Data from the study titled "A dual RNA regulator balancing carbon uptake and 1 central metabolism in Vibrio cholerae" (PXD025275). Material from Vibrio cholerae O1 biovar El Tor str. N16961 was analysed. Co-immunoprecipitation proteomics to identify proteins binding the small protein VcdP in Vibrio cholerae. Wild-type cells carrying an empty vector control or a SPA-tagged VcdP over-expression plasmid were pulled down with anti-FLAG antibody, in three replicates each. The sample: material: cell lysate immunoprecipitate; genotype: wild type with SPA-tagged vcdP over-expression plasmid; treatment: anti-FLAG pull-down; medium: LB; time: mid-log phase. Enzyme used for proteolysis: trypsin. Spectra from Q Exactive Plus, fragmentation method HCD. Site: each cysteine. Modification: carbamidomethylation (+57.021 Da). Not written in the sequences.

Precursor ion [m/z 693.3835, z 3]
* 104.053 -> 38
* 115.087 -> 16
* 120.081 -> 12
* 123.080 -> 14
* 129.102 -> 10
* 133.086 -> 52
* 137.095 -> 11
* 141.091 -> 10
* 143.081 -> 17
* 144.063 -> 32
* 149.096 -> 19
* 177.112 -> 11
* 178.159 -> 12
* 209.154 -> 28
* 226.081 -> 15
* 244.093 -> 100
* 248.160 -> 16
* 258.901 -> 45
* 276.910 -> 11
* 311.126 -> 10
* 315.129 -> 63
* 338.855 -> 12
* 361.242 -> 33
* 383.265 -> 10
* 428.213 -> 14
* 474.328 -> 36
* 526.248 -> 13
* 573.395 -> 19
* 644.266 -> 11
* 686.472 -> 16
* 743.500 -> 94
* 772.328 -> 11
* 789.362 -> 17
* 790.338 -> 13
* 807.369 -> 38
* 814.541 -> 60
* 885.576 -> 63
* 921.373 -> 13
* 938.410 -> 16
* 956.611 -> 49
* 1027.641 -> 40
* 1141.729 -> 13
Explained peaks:
y2: 248.16
y3: 361.24
y4: 474.33
y5: 573.40
y6: 686.47
y7: 743.50
y8: 814.54
y9: 885.58
y10: 956.61
y11: 1027.64
b2: 244.09
b3: 315.13
b4: 428.21
b7: 807.37
b8: 938.41
y1-H2O: 129.10
b2-H2O: 226.08
b7-H2O: 789.36
b7-NH3: 790.34
b8-NH3: 921.37
internal AA-CO: 115.09
internal AA: 143.08
internal GIVL: 383.27
imm. M: 104.05
imm. F: 120.08
Peptide: NEAIMTFMLAAAAGIVLLTK
Probability: 0.99
PTMs: none | Molecular formula: C94H160N22O26S2 | Precursor error: -1.4 ppm | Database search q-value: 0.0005 | Taxon: Vibrio cholerae | Measured neutral mass: 2077.129 Da | Residues whose order the peaks leave open: N1-E2, M5-F7, T19-K20